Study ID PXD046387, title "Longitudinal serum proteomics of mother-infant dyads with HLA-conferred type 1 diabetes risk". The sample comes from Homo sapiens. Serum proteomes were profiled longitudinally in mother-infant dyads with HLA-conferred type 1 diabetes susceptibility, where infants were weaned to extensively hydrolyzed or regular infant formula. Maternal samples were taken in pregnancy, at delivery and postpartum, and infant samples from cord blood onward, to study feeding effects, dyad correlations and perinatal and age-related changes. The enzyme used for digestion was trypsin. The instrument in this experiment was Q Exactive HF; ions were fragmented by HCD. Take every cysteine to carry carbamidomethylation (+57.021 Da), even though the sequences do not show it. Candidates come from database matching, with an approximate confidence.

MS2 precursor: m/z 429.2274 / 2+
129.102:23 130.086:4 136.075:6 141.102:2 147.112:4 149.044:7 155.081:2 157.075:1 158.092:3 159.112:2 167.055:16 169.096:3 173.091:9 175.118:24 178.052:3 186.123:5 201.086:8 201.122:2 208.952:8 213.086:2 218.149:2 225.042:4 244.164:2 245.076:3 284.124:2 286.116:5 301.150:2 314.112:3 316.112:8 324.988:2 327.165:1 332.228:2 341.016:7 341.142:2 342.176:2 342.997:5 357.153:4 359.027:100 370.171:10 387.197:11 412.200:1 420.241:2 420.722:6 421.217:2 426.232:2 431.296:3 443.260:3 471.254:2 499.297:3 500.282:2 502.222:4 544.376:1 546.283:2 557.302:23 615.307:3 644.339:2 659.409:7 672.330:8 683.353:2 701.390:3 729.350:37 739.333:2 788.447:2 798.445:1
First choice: KGDGIPDR 99%
Formula: C35H60N12O13; Precursor error: -0.0 ppm; Share of listed intensity explained: 31%; Bond coverage: 6 of 7; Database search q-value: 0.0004
Matched peaks:
129.102 23 n/a
130.086 4 n/a
136.075 6 n/a
141.102 2 n/a
147.112 4 n/a
149.044 7 n/a
155.081 2 n/a
157.075 1 n/a
158.092 3 y1-NH3
159.112 2 n/a
167.055 16 n/a
169.096 3 b2-NH3
173.091 9 n/a
175.118 24 y1
178.052 3 n/a
186.123 5 b2
201.086 8 n/a
201.122 2 n/a
208.952 8 n/a
213.086 2 n/a
218.149 2 n/a
225.042 4 n/a
244.164 2 n/a
245.076 3 n/a
284.124 2 b3-NH3
286.116 5 n/a
301.150 2 b3
314.112 3 n/a
316.112 8 n/a
324.988 2 n/a
327.165 1 n/a
332.228 2 n/a
341.016 7 n/a
341.142 2 b4-NH3
342.176 2 n/a
342.997 5 n/a
357.153 4 n/a
359.027 100 n/a
370.171 10 y3-NH3
387.197 11 y3
412.200 1 n/a
420.241 2 n/a
420.722 6 n/a
421.217 2 n/a
426.232 2 n/a
431.296 3 n/a
443.260 3 a5
471.254 2 b5
499.297 3 n/a
500.282 2 y4
502.222 4 n/a
544.376 1 n/a
546.283 2 n/a
557.302 23 y5
615.307 3 n/a
644.339 2 n/a
659.409 7 n/a
672.330 8 y6
683.353 2 n/a
701.390 3 n/a
729.350 37 y7
739.333 2 n/a
788.447 2 n/a
798.445 1 n/a